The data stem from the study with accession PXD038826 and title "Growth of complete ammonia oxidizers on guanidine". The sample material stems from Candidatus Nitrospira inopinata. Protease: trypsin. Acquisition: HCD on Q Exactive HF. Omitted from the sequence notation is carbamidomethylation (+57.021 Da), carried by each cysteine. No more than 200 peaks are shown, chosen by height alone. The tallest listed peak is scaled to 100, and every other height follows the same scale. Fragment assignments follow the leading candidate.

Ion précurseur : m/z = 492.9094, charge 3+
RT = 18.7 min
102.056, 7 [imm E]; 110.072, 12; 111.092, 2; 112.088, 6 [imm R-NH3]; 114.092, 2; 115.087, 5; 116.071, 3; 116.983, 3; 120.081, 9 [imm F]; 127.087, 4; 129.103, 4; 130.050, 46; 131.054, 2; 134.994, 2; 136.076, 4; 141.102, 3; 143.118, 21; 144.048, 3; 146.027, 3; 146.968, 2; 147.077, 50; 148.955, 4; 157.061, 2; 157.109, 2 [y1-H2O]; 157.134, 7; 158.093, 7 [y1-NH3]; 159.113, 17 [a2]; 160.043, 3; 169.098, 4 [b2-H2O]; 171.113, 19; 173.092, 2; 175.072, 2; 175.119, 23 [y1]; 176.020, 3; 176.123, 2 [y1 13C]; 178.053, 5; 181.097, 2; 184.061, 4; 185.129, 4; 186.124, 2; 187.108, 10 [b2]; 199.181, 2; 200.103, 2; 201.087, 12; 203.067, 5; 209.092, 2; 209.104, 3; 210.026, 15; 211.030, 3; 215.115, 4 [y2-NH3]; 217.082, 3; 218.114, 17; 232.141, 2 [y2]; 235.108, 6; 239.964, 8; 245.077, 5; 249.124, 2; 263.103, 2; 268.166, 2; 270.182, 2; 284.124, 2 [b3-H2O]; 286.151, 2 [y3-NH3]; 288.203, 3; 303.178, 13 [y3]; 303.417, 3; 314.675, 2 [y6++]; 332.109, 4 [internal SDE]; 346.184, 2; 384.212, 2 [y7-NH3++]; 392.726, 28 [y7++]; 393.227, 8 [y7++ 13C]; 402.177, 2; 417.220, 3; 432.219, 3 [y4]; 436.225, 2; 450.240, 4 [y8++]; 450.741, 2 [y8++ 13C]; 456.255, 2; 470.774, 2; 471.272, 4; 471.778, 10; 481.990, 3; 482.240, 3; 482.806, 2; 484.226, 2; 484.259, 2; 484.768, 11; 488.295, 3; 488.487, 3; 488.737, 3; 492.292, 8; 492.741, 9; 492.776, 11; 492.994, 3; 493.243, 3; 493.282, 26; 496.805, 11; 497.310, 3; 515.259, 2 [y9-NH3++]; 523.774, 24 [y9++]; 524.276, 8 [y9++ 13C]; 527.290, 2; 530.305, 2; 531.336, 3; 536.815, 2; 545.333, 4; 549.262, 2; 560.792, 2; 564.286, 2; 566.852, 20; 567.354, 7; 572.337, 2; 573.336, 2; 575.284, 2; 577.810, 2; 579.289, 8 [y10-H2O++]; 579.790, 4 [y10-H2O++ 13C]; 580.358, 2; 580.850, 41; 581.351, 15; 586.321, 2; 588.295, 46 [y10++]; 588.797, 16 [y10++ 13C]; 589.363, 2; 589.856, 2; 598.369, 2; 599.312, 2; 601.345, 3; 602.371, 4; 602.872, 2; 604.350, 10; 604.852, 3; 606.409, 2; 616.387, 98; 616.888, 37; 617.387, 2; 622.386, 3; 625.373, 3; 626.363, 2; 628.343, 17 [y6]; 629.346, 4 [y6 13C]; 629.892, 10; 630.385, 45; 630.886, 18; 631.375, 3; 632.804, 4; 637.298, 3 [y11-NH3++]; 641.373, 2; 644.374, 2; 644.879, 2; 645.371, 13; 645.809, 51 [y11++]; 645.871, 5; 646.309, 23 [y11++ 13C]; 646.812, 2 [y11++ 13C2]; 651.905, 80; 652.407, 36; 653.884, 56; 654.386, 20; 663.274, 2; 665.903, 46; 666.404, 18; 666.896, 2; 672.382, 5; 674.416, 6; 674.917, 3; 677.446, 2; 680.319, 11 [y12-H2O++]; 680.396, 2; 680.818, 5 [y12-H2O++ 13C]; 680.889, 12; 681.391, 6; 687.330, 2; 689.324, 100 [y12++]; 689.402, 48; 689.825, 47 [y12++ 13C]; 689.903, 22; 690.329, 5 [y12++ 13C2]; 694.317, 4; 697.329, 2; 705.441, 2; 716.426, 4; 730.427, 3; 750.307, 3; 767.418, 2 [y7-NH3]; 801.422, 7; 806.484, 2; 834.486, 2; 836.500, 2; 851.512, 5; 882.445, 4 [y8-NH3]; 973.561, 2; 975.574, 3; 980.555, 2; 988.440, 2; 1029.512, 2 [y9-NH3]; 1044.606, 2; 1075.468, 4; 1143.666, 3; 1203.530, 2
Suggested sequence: VSDEFDRPVEAGR
ID confidence: firm
Mods: none
Calculated monoisotopic mass: 1475.7005 Da
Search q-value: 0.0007
Taxon: Candidatus Nitrospira
Observed mass: 1475.706 Da
Stretches of unproven order: P8-V9